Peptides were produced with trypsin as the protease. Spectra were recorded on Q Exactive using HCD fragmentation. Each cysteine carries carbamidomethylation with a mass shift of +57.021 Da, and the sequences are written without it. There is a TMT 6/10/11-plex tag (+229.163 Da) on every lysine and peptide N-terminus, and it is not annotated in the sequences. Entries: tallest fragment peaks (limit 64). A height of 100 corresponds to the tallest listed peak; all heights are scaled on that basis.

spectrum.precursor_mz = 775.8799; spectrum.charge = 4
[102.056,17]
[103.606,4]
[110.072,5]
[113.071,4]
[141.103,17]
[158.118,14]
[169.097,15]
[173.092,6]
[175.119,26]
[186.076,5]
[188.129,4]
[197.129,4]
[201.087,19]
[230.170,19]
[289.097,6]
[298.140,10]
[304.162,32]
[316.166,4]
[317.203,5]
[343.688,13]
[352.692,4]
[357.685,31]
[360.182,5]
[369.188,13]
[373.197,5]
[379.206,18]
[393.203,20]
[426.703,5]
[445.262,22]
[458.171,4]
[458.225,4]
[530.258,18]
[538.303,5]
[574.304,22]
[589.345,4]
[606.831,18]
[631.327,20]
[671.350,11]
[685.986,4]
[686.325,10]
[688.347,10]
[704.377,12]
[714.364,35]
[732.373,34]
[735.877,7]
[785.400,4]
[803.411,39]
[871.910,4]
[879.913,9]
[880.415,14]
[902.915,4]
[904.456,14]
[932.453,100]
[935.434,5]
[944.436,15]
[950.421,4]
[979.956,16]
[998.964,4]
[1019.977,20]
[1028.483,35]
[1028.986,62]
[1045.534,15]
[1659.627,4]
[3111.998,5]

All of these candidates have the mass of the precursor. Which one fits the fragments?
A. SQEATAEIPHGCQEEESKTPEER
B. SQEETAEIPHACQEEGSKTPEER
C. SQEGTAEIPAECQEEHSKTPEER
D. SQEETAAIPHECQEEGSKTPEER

Answer: C

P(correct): 99%
Ion assignments: 102.056 E immonium, 110.072 H immonium, 141.103 internal-PA-CO, 169.097 internal-PA, 173.092 internal-TA, 175.119 y1, 201.087 internal-AE, 230.170 intact tag, 289.097 internal-CQ, 298.140 internal-PAE, 304.162 y2, 317.203 b1, 445.262 b2, 458.171 internal-PAEC, 530.258 y4, 538.303 y7 2+, 574.304 b3, 606.831 y8 2+, 631.327 b4, 671.350 y9 2+, 685.986 y15 3+, 704.377 a5, 714.364 b5-H2O, 732.373 b5, 735.877 y10 2+, 785.400 b6-H2O, 803.411 b6, 879.913 y12 2+, 880.415 y12 2+ isotope, 904.456 a7, 932.453 b7, 935.434 y13-H2O 2+, 944.436 y13 2+, 979.956 y14 2+, 1019.977 y15-NH3 2+, 1028.483 y15 2+, 1028.986 y15 2+ isotope, 1045.534 b8